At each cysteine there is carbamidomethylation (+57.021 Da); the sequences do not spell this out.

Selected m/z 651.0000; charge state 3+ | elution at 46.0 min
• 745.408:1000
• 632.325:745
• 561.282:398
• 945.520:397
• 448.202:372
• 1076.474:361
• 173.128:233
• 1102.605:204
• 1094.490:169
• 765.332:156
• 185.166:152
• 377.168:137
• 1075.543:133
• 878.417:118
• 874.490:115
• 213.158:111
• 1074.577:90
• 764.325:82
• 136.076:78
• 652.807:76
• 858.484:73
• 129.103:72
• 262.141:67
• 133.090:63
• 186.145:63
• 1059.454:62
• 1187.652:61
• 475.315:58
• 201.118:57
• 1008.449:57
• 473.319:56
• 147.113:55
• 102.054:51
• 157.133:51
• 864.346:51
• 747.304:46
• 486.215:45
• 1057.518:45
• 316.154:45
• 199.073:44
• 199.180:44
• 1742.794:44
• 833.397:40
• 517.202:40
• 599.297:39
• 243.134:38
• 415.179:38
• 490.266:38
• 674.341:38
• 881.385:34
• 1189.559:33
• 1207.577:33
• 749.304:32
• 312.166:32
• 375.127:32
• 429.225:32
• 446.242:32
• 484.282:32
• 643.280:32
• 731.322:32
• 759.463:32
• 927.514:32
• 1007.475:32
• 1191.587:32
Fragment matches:
147.11,y1 +K
262.14,y2 +D
377.17,y3 +D
448.20,y4 +A
561.28,y5 +L
632.33,y6 +A
745.41,y7 +L
858.48,y8 +I
945.52,y9 +S
1074.58,y10 +E
1187.65,y11 +L
674.34,y12 2+ +C
213.16,b2 +LV
490.27,b4 +YN
764.33,b6 +NC
129.10,y1-H2O
927.51,y9-H2O
747.30,b6-NH3
1076.47,b9-NH3
1189.56,b10-NH3
185.17,a2
243.13,int. LE
415.18,int. LADD
102.05,immonium E
136.08,immonium Y
Best hit: LVYNNCLESILALADDK
Chance of being right: 99%
PTMs: only the fixed ones
Molecular formula: C85H139N21O29S
Monoisotopic mass: 1949.9768 Da
Intensity explained: 64%
Backbone bonds with an ion: 14 of 16
From protein: Dimeric phloem specific lectin PP2 (E5676_scaffold302G00020, A0A5D3CK31)
Stretches of unproven order: L1-V2, Y3-N4

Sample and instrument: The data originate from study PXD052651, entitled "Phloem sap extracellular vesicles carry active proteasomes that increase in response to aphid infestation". Derived from Cucumis melo var. momordica. The study characterises the proteome of extracellular vesicles isolated from melon phloem sap and asks how it changes in response to aphid infestation. Vesicle samples from aphid-infested and non-infested plants were analysed; each run holds two pooled samples, with two runs per condition. Sample details: material: phloem sap extracellular vesicles. Proteins were cut into peptides with trypsin. Mass spectrometer: TripleTOF 5600.